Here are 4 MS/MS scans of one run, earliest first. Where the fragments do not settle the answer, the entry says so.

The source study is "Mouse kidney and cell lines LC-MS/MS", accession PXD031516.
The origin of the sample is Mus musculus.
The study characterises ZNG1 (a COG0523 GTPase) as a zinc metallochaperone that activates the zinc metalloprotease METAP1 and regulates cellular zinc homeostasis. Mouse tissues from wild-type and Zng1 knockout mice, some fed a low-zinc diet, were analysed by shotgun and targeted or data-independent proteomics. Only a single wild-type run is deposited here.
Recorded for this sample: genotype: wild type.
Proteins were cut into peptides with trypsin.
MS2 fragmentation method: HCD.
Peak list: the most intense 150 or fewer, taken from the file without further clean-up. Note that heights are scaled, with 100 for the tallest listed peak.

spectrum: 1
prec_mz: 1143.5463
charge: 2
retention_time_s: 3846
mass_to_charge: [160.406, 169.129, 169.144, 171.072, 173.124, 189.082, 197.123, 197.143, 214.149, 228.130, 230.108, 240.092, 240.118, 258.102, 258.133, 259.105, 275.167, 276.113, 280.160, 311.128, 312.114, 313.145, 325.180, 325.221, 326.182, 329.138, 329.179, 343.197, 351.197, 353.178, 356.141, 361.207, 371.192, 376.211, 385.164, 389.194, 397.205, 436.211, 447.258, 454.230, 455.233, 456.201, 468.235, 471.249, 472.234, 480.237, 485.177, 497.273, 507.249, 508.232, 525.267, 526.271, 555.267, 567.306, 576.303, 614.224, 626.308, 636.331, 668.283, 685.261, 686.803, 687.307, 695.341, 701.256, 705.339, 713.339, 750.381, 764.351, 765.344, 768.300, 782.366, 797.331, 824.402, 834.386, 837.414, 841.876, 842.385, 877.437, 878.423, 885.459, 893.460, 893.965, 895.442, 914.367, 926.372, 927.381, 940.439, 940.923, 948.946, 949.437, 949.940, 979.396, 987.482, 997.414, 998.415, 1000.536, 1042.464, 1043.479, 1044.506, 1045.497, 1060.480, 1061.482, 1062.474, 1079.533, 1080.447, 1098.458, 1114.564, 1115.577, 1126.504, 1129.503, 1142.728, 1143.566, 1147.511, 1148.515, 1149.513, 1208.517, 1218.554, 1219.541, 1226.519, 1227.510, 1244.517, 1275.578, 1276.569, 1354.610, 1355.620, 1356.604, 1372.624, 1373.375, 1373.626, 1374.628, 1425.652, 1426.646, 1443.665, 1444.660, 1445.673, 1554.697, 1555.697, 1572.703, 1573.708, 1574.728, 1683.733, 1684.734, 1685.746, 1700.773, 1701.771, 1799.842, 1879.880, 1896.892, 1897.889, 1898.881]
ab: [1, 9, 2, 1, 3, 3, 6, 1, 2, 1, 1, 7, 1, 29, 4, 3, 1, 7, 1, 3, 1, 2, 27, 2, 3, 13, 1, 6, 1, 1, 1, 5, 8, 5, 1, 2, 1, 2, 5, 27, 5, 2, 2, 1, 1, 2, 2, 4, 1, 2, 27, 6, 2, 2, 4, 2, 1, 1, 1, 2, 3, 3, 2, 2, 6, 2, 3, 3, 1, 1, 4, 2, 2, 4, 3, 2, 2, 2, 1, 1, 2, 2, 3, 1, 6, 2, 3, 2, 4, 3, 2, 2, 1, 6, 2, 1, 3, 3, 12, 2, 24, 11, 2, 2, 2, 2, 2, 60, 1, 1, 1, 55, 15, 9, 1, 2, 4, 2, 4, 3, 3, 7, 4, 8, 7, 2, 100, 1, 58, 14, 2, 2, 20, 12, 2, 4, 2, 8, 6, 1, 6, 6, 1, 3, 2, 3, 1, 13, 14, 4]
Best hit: TSSIPVQEAPGASPEEEEATQK at M+1 (confident)
Modified residues: none; Elemental formula: C95H153N25O40; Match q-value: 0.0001
Fragment matches: 275.167 -> y2, 447.258 -> y4, 576.303 -> y5, 705.339 -> y6, 834.386 -> y7, 1060.480 -> y9, 1147.511 -> y10, 1218.554 -> y11, 1275.578 -> y12, 1372.624 -> y13, 1443.665 -> y14, 1572.703 -> y15, 1700.773 -> y16, 1799.842 -> y17, 1896.892 -> y18, 948.946 -> y18²⁺, 1042.464 -> y9-H2O, 1129.503 -> y10-H2O, 1354.610 -> y13-H2O, 1425.652 -> y14-H2O, 1426.646 -> y14-NH3, 713.339 -> y14-H2O²⁺, 1554.697 -> y15-H2O, 1683.733 -> y16-NH3, 841.876 -> y16-H2O²⁺, 842.385 -> y16-NH3²⁺, 1879.880 -> y18-NH3, 940.439 -> y18-NH3²⁺, 371.192 -> b4-H2O, 567.306 -> b6-H2O, 824.402 -> b8-H2O, 895.442 -> b9-H2O, 454.230 -> internal PVQE, 525.267 -> internal PVQEA, 455.233 -> internal PVQE 13C, 526.271 -> internal PVQEA 13C, 1061.482 -> y9 13C, 1148.515 -> y10 13C, 1149.513 -> y10 13C2, 1355.620 -> y13-H2O 13C, 1373.626 -> y13 13C, 1374.628 -> y13 13C2, 1444.660 -> y14 13C, 1445.673 -> y14 13C2, 1555.697 -> y15-H2O 13C, 1573.708 -> y15 13C, 1684.734 -> y16-NH3 13C, 1685.746 -> y16-NH3 13C2, 1701.771 -> y16 13C, 1897.889 -> y18 13C, 1898.881 -> y18 13C2

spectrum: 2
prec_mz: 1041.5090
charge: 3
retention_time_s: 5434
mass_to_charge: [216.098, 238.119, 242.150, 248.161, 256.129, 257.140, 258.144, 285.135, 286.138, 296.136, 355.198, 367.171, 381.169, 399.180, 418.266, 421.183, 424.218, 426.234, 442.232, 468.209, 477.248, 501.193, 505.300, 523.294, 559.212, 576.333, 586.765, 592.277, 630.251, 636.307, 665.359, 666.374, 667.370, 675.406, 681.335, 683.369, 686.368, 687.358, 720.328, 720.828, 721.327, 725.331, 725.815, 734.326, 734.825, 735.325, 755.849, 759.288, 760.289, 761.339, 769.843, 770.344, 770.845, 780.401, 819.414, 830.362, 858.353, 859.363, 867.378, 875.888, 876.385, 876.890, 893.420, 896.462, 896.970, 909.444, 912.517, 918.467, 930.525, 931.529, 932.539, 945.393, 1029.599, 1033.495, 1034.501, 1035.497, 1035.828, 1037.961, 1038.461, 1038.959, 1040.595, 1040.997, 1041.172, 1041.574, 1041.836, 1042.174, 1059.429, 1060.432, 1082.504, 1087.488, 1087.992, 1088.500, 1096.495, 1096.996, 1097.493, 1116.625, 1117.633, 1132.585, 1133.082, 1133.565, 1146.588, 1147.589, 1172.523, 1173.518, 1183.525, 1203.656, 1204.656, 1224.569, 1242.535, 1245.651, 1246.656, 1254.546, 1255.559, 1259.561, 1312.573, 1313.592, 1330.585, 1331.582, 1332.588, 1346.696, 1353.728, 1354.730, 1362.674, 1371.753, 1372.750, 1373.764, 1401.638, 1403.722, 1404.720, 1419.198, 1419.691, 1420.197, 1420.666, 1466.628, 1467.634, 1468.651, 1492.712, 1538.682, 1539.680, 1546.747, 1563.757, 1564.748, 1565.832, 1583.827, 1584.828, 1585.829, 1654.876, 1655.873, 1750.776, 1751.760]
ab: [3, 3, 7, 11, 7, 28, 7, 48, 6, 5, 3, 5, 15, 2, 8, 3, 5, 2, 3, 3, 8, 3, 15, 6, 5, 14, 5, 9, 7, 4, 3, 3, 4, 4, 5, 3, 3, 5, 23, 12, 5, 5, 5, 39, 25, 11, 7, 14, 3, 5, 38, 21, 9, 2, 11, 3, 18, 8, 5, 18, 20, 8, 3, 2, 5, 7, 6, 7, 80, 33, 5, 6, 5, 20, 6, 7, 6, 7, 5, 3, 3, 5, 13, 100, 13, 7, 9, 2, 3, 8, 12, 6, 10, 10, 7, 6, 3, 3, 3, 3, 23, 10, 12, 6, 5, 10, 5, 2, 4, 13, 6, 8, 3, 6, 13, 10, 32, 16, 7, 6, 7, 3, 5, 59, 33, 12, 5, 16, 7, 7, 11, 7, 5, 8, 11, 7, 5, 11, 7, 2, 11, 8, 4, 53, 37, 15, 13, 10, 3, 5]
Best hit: HFNC[Carbamidomethyl]AEVSNISAHAPDPASSVPSAVASGLTK at M+1 (confident)
Modified residues: carbamidomethylation on C4; Elemental formula: C133H209N39O46S; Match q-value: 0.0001
Fragment matches: 248.161 -> y2, 418.266 -> y4, 505.300 -> y5, 576.333 -> y6, 675.406 -> y7, 930.525 -> y10, 1029.599 -> y11, 1116.625 -> y12, 1203.656 -> y13, 1371.753 -> y15, 686.368 -> y15²⁺, 1583.827 -> y17, 1654.876 -> y18, 896.462 -> y19²⁺, 1132.585 -> y24²⁺, 1419.198 -> y29²⁺, 1492.712 -> y30²⁺, 285.135 -> b2, 399.180 -> b3, 559.212 -> b4, 630.251 -> b5, 759.288 -> b6, 858.353 -> b7, 945.393 -> b8, 1059.429 -> b9, 1172.523 -> b10, 586.765 -> b10²⁺, 1259.561 -> b11, 1330.585 -> b12, 1467.634 -> b13, 734.326 -> b13²⁺, 1538.682 -> b14, 769.843 -> b14²⁺, 1750.776 -> b16, 875.888 -> b16²⁺, 1096.495 -> b21²⁺, 912.517 -> y10-H2O, 1353.728 -> y15-H2O, 1565.832 -> y17-H2O, 819.414 -> y18-NH3²⁺, 381.169 -> b3-H2O, 1242.535 -> b11-NH3, 1312.573 -> b12-H2O, 725.331 -> b13-H2O²⁺, 725.815 -> b13-NH3²⁺, 761.339 -> b14-NH3²⁺, 867.378 -> b16-NH3²⁺, 1037.961 -> b20-H2O²⁺, 1087.488 -> b21-H2O²⁺, 1087.992 -> b21-NH3²⁺, 257.140 -> a2, 830.362 -> a7, 1035.497 -> prec-NH3³⁺, 1041.172 -> prec³⁺, 216.098 -> internal ASG, 238.119 -> internal PAS-H2O, 242.150 -> internal AVA, 256.129 -> internal PAS, 258.144 -> internal SAV, 296.136 -> internal SAH, 355.198 -> internal VPSA, 367.171 -> internal SAHA, 421.183 -> internal HAPD, 426.234 -> internal PSAVA, 442.232 -> internal PASSV, 468.209 -> internal PDPAS, 286.138 -> b2 13C, 734.825 -> b13²⁺ 13C, 735.325 -> b13²⁺ 13C2, 760.289 -> b6 13C, 770.344 -> b14²⁺ 13C, 770.845 -> b14²⁺ 13C2, 859.363 -> b7 13C, 876.385 -> b16²⁺ 13C, 876.890 -> b16²⁺ 13C2, 896.970 -> y19²⁺ 13C, 931.529 -> y10 13C, 932.539 -> y10 13C2, 1035.828 -> prec-NH3³⁺ 13C, 1038.461 -> b20-H2O²⁺ 13C, 1038.959 -> b20-H2O²⁺ 13C2, 1060.432 -> b9 13C, 1088.500 -> b21-NH3²⁺ 13C, 1096.996 -> b21²⁺ 13C, 1097.493 -> b21²⁺ 13C2, 1117.633 -> y12 13C, 1133.082 -> y24²⁺ 13C, 1173.518 -> b10 13C, 1204.656 -> y13 13C, 1331.582 -> b12 13C, 1332.588 -> b12 13C2, 1354.730 -> y15-H2O 13C, 1372.750 -> y15 13C, 1373.764 -> y15 13C2, 1419.691 -> y29²⁺ 13C, 1420.197 -> y29²⁺ 13C2, 1539.680 -> b14 13C, 1584.828 -> y17 13C, 1585.829 -> y17 13C2, 1655.873 -> y18 13C

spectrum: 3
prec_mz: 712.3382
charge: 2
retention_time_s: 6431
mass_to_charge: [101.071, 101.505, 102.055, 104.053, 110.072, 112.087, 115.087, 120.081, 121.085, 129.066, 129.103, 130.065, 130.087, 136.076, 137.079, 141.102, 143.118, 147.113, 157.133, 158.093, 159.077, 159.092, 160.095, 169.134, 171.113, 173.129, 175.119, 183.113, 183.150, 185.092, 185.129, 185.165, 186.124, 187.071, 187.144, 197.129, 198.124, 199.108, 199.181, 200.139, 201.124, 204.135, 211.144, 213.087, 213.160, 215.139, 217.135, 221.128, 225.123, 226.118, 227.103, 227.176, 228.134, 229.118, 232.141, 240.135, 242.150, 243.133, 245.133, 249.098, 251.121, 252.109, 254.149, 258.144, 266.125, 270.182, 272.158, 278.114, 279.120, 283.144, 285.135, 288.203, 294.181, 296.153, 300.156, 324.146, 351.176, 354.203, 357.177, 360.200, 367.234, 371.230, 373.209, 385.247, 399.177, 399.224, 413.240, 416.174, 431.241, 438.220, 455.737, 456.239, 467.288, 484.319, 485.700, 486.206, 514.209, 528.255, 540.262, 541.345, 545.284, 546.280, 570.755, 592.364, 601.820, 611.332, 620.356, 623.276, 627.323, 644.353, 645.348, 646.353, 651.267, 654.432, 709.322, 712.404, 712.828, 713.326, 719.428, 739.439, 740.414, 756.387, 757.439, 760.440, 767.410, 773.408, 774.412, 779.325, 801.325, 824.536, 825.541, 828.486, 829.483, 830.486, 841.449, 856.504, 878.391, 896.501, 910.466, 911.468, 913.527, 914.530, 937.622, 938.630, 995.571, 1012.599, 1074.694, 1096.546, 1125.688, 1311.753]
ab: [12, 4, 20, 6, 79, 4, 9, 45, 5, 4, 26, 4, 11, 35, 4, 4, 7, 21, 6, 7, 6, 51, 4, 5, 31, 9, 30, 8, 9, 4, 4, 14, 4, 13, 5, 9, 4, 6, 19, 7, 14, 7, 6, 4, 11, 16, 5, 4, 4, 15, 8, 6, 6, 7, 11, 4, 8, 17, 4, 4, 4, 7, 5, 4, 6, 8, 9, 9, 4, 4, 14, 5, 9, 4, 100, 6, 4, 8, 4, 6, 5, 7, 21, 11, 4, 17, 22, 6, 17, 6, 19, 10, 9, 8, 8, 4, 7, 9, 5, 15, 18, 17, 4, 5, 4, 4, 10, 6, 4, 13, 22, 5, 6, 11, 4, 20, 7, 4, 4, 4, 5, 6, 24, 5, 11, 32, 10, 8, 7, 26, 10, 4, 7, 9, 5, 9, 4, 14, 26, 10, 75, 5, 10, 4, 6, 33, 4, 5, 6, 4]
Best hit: C[Pyro-carbamidomethyl]ALWHQVWQGR (likely)
Fragment matches: 175.119 -> y1, 232.141 -> y2, 360.200 -> y3, 546.280 -> y4, 645.348 -> y5, 773.408 -> y6, 910.466 -> y7, 455.737 -> y7²⁺, 1096.546 -> y8, 514.209 -> b4, 651.267 -> b5, 779.325 -> b6, 158.093 -> y1-NH3, 756.387 -> y6-NH3, 540.262 -> y8-NH3²⁺, 623.276 -> a5, 101.071 -> immonium Q, 110.072 -> immonium H, 112.087 -> immonium R-NH3, 159.092 -> immonium W, 160.095 -> immonium W 13C, 456.239 -> y7²⁺ 13C, 646.353 -> y5 13C, 774.412 -> y6 13C, 911.468 -> y7 13C

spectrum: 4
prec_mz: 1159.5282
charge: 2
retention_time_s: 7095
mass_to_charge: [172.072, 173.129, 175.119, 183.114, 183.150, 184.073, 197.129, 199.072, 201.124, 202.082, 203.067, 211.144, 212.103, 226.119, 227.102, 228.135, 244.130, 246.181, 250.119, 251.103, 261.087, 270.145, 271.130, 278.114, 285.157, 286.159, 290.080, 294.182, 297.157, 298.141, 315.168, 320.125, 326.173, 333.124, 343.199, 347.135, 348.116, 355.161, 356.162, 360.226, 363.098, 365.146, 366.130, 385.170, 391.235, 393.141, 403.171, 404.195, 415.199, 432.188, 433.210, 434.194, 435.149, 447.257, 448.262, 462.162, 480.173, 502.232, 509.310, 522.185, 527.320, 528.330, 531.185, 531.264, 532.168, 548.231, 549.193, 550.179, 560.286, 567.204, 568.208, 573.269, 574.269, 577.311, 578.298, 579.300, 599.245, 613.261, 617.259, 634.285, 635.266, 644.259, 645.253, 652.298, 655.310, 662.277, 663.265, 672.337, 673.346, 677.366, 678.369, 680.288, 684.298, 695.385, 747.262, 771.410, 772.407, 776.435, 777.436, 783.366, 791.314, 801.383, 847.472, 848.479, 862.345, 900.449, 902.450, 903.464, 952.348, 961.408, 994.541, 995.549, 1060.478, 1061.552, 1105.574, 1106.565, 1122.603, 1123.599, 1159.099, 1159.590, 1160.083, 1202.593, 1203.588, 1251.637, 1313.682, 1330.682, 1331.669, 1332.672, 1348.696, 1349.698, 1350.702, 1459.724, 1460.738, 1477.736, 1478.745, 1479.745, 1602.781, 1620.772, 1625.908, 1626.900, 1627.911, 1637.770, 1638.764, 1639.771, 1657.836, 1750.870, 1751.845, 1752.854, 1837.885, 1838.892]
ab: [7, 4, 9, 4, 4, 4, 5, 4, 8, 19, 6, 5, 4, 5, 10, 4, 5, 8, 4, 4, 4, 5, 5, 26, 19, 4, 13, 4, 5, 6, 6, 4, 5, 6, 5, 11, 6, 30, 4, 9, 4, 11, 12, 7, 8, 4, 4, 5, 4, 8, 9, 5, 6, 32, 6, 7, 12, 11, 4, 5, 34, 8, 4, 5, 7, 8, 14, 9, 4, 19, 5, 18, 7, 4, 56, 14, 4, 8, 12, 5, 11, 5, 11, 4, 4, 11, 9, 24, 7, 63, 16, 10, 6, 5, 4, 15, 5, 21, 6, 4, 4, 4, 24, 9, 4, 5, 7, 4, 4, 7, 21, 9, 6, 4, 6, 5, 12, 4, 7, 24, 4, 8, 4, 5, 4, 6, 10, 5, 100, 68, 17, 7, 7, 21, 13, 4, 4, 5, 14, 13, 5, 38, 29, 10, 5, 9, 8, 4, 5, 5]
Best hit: SDYNSLC[Carbamidomethyl]EPEQFAVVMSNVK at M+1 (confident)
Modified residues: carbamidomethylation on C7; Elemental formula: C99H153N25O35S2; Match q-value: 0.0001
Fragment matches: 246.181 -> y2, 360.226 -> y3, 447.257 -> y4, 578.298 -> y5, 677.366 -> y6, 776.435 -> y7, 847.472 -> y8, 994.541 -> y9, 1122.603 -> y10, 1251.637 -> y11, 1348.696 -> y12, 1477.736 -> y13, 1637.770 -> y14, 1837.885 -> y16, 203.067 -> b2, 366.130 -> b3, 480.173 -> b4, 567.204 -> b5, 680.288 -> b6, 343.199 -> y3-NH3, 560.286 -> y5-H2O, 1105.574 -> y10-NH3, 1330.682 -> y12-H2O, 1331.669 -> y12-NH3, 1459.724 -> y13-H2O, 348.116 -> b3-H2O, 462.162 -> b4-H2O, 549.193 -> b5-H2O, 550.179 -> b5-NH3, 662.277 -> b6-H2O, 663.265 -> b6-NH3, 652.298 -> a6, 173.129 -> internal SL-CO, 183.114 -> internal SL-H2O, 184.073 -> internal NS-H2O, 201.124 -> internal SL, 202.082 -> internal NS, 227.102 -> internal EP, 250.119 -> internal YN-CO, 278.114 -> internal YN, 290.080 -> internal C[Carbamidomethyl]E, 297.157 -> internal NSL-H2O, 315.168 -> internal NSL, 333.124 -> internal MSN, 347.135 -> internal YNS-H2O, 355.161 -> internal PEQ, 365.146 -> internal YNS, 393.141 -> internal DYN, 502.232 -> internal PEQF, 573.269 -> internal PEQFA, 672.337 -> internal PEQFAV, 356.162 -> internal PEQ 13C, 448.262 -> y4 13C, 568.208 -> b5 13C, 574.269 -> internal PEQFA 13C, 579.300 -> y5 13C, 673.346 -> internal PEQFAV 13C, 678.369 -> y6 13C, 777.436 -> y7 13C, 848.479 -> y8 13C, 995.549 -> y9 13C, 1123.599 -> y10 13C, 1332.672 -> y12-NH3 13C, 1349.698 -> y12 13C, 1350.702 -> y12 13C2, 1460.738 -> y13-H2O 13C, 1478.745 -> y13 13C, 1479.745 -> y13 13C2, 1638.764 -> y14 13C, 1639.771 -> y14 13C2, 1838.892 -> y16 13C